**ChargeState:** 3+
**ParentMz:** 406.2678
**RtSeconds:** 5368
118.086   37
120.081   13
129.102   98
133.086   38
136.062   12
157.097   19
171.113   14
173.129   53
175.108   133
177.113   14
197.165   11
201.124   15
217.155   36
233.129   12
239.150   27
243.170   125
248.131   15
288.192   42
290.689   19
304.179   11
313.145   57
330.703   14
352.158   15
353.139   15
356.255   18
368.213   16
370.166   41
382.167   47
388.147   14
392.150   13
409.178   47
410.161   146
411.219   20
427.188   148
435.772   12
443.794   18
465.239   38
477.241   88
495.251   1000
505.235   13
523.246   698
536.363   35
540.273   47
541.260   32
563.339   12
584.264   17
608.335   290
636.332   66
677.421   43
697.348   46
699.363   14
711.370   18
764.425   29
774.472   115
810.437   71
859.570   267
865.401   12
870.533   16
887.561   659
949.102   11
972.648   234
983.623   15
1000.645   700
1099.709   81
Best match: RPRGLPPLLVV (secure)
Mods: none
Formula: C57H101N17O12
Monoisotopic mass: 1215.7816 Da
Intensity explained: 33%
Backbone bonds with an ion: 6 of 10
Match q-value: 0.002
Protein: Tectonic-1 (TCTN1, Q2MV58)
Taxon: Homo sapiens
Observed mass: 1215.782 Da
Residues whose order the peaks leave open: R1-L5
Assignments: 118.086 -> y1, 217.155 -> y2, 290.689 -> b5 2+, 330.703 -> b6-NH3 2+, 435.772 -> b8-NH3 2+, 563.339 -> b5-NH3, 677.421 -> b6, 774.472 -> b7, 870.533 -> b8-NH3, 887.561 -> b8, 972.648 -> a9, 983.623 -> b9-NH3, 1000.645 -> b9, 1099.709 -> b10

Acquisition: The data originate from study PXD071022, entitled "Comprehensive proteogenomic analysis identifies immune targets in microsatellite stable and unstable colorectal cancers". Origin (species): Homo sapiens. Conditions of this sample: material: primary tumor tissue (colon); clinical group: colorectal adenocarcinoma; extract: HLA class I peptides (W6/32 immunoprecipitation). No protease step here; the peptides were measured undigested. Measured on Orbitrap Ascend.